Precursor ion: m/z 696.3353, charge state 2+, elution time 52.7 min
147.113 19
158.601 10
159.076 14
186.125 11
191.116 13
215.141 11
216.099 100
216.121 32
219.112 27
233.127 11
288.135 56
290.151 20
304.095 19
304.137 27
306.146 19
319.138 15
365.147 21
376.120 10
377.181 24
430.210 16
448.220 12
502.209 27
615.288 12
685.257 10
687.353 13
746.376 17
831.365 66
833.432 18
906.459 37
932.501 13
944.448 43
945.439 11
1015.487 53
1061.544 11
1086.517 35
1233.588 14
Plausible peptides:
1) GTFAALSELHCDK [very strong]
Chemical formula: C60H94N16O20S
Monoisotopic mass: 1390.6551 Da
Error: +0.7 ppm
Intensity explained: 57%
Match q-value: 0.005
Species: Bos taurus
Observed mass: 1390.656 Da
Annotation:
  147.113 y1
  159.076 b2
  191.116 int FA-CO
  219.112 int FA
  288.135 b3-H2O
  290.151 int FAA
  306.146 b3
  365.147 y3
  377.181 b4
  430.210 b5-H2O
  448.220 b5
  502.209 y4
  615.288 y5
  831.365 y7
  944.448 y8
  1015.487 y9
  1086.517 y10
  1233.588 y11

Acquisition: Sampled organism(s): Bos taurus. Sample details: material: anterior pituitary; time: 21 weeks of age. Proteins were cut into peptides with trypsin. Peptides were fragmented with HCD and the spectra were recorded on Q Exactive HF.